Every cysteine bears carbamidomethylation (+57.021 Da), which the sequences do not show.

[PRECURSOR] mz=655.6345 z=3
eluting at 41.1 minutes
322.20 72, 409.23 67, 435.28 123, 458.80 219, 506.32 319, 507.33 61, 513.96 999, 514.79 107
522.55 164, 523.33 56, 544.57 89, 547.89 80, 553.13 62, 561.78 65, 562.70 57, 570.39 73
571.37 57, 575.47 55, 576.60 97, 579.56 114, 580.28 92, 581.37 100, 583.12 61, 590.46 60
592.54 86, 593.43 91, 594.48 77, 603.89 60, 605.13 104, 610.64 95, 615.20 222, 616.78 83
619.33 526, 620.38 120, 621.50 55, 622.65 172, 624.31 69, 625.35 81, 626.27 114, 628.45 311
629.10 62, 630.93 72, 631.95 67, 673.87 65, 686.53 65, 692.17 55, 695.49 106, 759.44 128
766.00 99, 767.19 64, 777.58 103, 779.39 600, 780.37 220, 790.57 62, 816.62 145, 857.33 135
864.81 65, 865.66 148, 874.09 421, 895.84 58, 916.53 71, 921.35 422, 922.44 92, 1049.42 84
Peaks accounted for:
mz,ion
322.20,y2+
435.28,y3+
458.80,y7++
506.32,y4+
507.33,y4+ 13C
580.28,y9++
619.33,y5+
620.38,y5+ 13C
630.93,y10++
673.87,b11++
695.49,y11++
759.44,y12++
766.00,b13++
779.39,y6+
780.37,y6+ 13C
816.62,y13++
874.09,y14++
895.84,b15++
916.53,y7+
921.35,b8+
922.44,b8+ 13C
1049.42,b9+
First choice: AM[Oxidation]DNKETDQHCLALFR - 0.99
Molecular formula: C81H129N25O28S2
Monoisotopic mass: 1963.8880 Da
Precursor error: -3.2 ppm
Stretches of unproven order: A1-M2

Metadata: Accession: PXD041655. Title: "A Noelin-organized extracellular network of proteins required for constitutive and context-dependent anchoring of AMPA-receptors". Species in the dataset: Mus musculus and Rattus norvegicus. Conditions of this sample: method: Orbitrap Elite, nanoLC-MS/MS, CID top-10, positive; genotype: wild type; treatment: affinity purification with anti-GluA1-4 antibody mix. The peptides result from digestion with trypsin. Fragmentation method: CID. Fragment tolerance: 0.5 m/z.